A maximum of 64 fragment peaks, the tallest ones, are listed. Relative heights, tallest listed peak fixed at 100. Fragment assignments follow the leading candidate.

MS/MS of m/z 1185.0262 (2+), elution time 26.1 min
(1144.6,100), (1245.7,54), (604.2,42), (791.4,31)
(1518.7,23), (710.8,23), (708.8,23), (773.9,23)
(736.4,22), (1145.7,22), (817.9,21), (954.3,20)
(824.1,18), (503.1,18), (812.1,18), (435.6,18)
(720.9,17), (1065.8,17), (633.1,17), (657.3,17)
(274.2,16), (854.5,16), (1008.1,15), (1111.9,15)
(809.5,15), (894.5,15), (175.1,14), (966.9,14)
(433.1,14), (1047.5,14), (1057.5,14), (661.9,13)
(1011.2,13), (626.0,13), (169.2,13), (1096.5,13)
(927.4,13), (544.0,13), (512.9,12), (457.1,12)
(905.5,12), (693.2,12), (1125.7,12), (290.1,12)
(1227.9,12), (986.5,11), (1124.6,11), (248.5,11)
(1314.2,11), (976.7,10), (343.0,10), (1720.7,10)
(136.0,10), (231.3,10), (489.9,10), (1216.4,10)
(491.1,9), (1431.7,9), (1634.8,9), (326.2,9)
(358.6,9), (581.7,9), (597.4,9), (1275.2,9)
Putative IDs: unknown

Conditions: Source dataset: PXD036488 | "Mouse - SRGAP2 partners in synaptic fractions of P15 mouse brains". The analysed material came from Mus musculus. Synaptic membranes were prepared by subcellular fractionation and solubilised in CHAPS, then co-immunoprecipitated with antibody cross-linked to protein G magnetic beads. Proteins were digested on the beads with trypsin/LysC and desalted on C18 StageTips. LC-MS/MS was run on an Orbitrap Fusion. The sample: strain: Swiss; material: brain synaptic membrane fraction; time: postnatal day 15; extract: co-immunoprecipitation, on-bead tryptic digest. Proteins were cut into peptides with trypsin. Run on Orbitrap Fusion, fragmented with HCD. Low-resolution MS/MS; allow 0.5 m/z on fragment masses.